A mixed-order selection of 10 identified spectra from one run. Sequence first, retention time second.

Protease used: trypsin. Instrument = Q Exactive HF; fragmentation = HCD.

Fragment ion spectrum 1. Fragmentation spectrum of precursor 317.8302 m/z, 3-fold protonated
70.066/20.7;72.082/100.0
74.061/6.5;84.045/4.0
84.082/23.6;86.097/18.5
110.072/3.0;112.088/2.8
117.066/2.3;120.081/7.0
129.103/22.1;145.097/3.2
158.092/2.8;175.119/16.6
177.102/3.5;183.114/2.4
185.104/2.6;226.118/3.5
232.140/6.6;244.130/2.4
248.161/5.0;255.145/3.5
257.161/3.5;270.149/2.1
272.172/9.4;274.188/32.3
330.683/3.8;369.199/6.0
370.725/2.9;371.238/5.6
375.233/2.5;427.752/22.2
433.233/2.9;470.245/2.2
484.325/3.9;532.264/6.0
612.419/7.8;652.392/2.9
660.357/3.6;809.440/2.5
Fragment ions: 175.119 y1+, 232.140 y2+, 369.199 y3+, 185.104 y3++, 532.264 y4+, 660.357 y5+, 330.683 y5++, 158.092 y1-NH3+, 117.066 a2+, 84.082 Imm-K-NH3, 110.072 Imm-H, 112.088 Imm-R-NH3, 120.081 Imm-F
Top candidate: SGFKYHGR
Estimated probability: 0.99
Elution time: 13.2 minutes

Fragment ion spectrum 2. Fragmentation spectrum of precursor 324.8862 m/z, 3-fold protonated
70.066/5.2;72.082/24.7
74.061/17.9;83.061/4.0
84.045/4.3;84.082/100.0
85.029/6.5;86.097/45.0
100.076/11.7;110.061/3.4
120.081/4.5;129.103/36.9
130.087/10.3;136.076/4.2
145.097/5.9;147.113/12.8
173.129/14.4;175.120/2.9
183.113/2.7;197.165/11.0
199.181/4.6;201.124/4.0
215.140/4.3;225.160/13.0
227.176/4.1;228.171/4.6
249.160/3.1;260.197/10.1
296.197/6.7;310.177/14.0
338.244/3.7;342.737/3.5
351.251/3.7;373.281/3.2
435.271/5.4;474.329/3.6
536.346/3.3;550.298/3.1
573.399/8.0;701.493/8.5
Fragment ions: 147.113 y1+, 74.061 y1++, 260.197 y2+, 373.281 y3+, 474.329 y4+, 573.399 y5+, 701.493 y6+, 351.251 y6++, 129.103 y1-H2O+, 130.087 y1-NH3+, 342.737 y6-NH3++, 145.097 a2+, 72.082 Imm-V, 84.082 Imm-K-NH3, 86.097 Imm-L/I
Top candidate: ATVKVTLIK
Estimated probability: 0.99
Elution time: 30.2 minutes

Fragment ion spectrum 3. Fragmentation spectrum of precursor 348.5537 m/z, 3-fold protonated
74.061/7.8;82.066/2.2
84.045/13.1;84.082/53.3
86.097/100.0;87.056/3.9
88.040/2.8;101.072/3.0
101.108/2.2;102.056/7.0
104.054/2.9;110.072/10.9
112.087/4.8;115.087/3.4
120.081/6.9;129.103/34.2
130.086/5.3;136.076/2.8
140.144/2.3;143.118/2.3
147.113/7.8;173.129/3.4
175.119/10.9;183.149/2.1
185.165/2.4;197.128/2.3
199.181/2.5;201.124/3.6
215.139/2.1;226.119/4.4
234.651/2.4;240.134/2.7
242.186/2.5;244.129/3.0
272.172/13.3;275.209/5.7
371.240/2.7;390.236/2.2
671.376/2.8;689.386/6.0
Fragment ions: 147.113 y1+, 74.061 y1++, 275.209 y2+, 390.236 y3+, 689.386 y6+, 129.103 y1-H2O+, 130.086 y1-NH3+, 671.376 y6-H2O+, 199.181 a2+, 84.045 Imm-E-H2O, 84.082 Imm-K-NH3, 86.097 Imm-L/I, 88.040 Imm-D, 101.108 Imm-K, 102.056 Imm-E
Top candidate: ILKEGIDKK
Estimated probability: 0.95
Elution time: 14.2 minutes

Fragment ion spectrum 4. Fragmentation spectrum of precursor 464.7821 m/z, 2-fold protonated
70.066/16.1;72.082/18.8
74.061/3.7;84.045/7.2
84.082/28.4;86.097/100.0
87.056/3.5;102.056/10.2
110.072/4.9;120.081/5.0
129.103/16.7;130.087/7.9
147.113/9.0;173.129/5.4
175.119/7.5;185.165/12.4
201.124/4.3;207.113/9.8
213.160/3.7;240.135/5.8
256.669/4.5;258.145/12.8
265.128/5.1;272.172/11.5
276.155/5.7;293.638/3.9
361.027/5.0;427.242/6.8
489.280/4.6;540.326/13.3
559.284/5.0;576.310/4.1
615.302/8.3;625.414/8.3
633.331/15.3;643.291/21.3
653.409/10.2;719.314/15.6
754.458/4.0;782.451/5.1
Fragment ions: 147.113 y1+, 276.155 y2+, 427.242 b4+, 540.326 b5+, 653.409 b6+, 782.451 b7+, 129.103 y1-H2O+, 130.087 y1-NH3+, 258.145 y2-H2O+, 625.414 a6+, 754.458 a7+, 185.165 internal-VI-CO, 213.160 internal-VI, 72.082 Imm-V, 84.045 Imm-E-H2O, 84.082 Imm-K-NH3, 86.097 Imm-L/I, 87.056 Imm-N, 102.056 Imm-E
Top candidate: GRNVIIEK
Estimated probability: 0.98
Elution time: 17.3 minutes

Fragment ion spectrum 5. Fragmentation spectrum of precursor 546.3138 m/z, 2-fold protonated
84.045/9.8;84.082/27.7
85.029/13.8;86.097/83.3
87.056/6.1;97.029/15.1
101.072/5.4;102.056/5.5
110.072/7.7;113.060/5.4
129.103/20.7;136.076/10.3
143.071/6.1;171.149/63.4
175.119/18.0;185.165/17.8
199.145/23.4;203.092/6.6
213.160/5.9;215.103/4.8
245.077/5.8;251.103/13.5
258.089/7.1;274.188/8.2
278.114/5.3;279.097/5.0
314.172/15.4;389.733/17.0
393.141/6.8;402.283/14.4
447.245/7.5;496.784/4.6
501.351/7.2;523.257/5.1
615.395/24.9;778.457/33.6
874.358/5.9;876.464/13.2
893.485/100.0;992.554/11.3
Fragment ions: 175.119 y1+, 274.188 y2+, 402.283 y3+, 501.351 y4+, 615.395 y5+, 778.457 y6+, 389.733 y6++, 893.485 y7+, 447.245 y7++, 992.554 y8+, 496.784 y8++, 199.145 b2+, 314.172 b3+, 876.464 y7-NH3+, 171.149 a2+, 215.103 internal-VD, 251.103 internal-DY-CO, 278.114 internal-YN, 279.097 internal-DY, 393.141 internal-DYN, 84.082 Imm-K-NH3, 87.056 Imm-N, 136.076 Imm-Y
Top candidate: VVDYNVKVR
Estimated probability: 0.99
Elution time: 25.9 minutes

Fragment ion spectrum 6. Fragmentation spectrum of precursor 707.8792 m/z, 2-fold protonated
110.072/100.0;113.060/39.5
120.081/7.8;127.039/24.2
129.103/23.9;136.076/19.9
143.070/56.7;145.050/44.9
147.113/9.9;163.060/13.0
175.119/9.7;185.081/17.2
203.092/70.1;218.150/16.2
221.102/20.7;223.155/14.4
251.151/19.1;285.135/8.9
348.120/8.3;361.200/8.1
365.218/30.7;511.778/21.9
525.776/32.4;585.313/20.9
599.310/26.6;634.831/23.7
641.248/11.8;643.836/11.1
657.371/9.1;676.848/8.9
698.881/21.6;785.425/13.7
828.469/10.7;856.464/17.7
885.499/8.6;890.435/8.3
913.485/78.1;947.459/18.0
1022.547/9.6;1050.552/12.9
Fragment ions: 147.113 y1+, 218.150 y2+, 365.218 y3+, 657.371 b7+, 785.425 b8+, 856.464 b9+, 913.485 b10+, 1050.552 b11+, 525.776 b11++, 599.310 b12++, 634.831 b13++, 129.103 y1-H2O+, 828.469 a9+, 1022.547 a11+, 698.881 p-H2O++, 285.135 internal-HF, 110.072 Imm-H, 120.081 Imm-F
Top candidate: ASRVTAAQAGHFAK
Estimated probability: 0.99
Elution time: 18.0 minutes

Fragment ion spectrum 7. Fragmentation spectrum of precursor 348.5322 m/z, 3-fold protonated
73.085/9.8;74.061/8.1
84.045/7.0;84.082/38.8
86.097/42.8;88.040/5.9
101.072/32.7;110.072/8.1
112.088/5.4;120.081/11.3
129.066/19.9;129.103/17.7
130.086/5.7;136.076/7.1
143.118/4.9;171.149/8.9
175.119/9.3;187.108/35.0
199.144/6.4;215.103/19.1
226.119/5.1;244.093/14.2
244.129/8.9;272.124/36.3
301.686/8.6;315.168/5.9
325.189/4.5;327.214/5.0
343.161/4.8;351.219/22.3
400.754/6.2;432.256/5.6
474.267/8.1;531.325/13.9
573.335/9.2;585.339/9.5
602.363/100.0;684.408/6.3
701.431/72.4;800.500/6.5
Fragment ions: 74.061 y1++, 432.256 y3+, 531.325 y4+, 602.363 y5+, 301.686 y5++, 701.431 y6+, 351.219 y6++, 800.500 y7+, 400.754 y7++, 129.066 b2+, 244.093 b3+, 343.161 b4+, 129.103 y1-H2O+, 130.086 y1-NH3+, 585.339 y5-NH3+, 684.408 y6-NH3+, 101.072 a2+, 315.168 a4+, 171.149 internal-VV-CO, 187.108 internal-DV-CO, 199.144 internal-VV, 215.103 internal-DV, 272.124 internal-GDV, 327.214 internal-AVR, 84.045 Imm-E-H2O, 84.082 Imm-K-NH3, 88.040 Imm-D, 112.088 Imm-R-NH3
Top candidate: AGDVVAVREK
Estimated probability: 0.99
Elution time: 16.6 minutes

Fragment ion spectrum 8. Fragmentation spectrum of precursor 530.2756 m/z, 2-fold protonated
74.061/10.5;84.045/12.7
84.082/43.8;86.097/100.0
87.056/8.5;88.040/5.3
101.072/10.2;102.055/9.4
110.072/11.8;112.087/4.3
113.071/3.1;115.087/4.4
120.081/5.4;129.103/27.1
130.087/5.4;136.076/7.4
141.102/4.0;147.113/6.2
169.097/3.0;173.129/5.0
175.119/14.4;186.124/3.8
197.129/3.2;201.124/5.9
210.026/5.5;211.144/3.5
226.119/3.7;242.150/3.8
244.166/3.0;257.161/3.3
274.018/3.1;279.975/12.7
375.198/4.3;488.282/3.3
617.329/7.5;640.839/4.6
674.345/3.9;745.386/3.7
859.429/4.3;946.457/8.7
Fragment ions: 175.119 y1+, 375.198 y3+, 488.282 y4+, 617.329 y5+, 745.386 y6+, 859.429 y7+, 946.457 y8+, 201.124 b2+, 173.129 a2+, 84.045 Imm-E-H2O, 86.097 Imm-L/I, 87.056 Imm-N, 101.072 Imm-Q, 102.055 Imm-E, 112.087 Imm-R-NH3
Top candidate: ISNQELAER
Estimated probability: 0.99
Elution time: 22.0 minutes

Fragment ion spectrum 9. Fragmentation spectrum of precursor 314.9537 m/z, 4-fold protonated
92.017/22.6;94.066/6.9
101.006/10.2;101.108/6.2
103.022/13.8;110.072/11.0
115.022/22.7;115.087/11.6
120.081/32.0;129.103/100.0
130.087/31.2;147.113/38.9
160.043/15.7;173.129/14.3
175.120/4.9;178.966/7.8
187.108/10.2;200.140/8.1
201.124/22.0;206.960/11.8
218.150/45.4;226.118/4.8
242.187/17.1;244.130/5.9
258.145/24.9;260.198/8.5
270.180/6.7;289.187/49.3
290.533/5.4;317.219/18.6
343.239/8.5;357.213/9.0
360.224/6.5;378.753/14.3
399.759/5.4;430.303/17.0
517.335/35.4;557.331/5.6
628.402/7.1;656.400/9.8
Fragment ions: 147.113 y1+, 218.150 y2+, 289.187 y3+, 360.224 y4+, 242.187 b2+, 399.759 b7++, 129.103 y1-H2O+, 130.087 y1-NH3+, 200.140 y2-H2O+, 201.124 y2-NH3+, 357.213 internal-IKD, 101.108 Imm-K
Top candidate: IKLSIKDVAAAK
Estimated probability: 0.99
Elution time: 35.1 minutes

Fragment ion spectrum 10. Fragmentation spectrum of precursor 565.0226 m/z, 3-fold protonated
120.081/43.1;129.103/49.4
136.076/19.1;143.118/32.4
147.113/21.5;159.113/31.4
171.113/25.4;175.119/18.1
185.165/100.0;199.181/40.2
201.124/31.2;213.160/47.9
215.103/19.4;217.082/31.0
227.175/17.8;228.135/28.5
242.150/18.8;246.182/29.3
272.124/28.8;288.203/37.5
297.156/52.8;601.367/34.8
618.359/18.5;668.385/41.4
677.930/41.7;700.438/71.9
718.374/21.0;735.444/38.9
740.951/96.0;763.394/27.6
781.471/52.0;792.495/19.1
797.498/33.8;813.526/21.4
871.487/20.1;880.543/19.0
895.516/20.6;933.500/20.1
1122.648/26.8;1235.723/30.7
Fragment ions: 147.113 y1+, 246.182 y2+, 700.438 y7+, 813.526 y8+, 740.951 y14++, 797.498 y15++, 213.160 b2+, 668.385 b6+, 781.471 b7+, 880.543 b8+, 129.103 y1-H2O+, 185.165 a2+, 228.135 internal-IGG
Top candidate: VLANNRLVIGGLNLVK
Estimated probability: 0.99
Elution time: 55.6 minutes